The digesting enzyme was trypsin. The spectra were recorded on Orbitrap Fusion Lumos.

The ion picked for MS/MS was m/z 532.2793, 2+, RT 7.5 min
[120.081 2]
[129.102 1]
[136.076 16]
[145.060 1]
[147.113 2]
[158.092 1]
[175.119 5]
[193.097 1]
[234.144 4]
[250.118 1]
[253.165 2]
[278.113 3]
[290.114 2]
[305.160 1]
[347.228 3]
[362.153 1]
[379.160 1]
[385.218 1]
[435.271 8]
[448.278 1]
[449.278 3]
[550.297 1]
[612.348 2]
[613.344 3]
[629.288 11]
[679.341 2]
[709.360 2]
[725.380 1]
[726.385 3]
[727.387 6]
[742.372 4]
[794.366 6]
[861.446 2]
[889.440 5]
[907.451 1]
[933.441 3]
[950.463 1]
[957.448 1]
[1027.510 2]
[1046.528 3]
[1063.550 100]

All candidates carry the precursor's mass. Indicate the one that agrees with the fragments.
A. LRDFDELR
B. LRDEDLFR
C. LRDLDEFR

Answer B: LRDEDLFR.

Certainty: firm, 99%
Peak labels: 1063.550: prec, 629.288: b5, 435.271: y3, 794.366: y6, 175.119: y1, 889.440: b7, 742.372: b6, 933.441: y7-NH3, 253.165: b2-NH3, 120.081: F immonium, 861.446: a7, 679.341: y5, 305.160: y2-NH3, 550.297: y4, 158.092: y1-NH3, 950.463: y7, 385.218: b3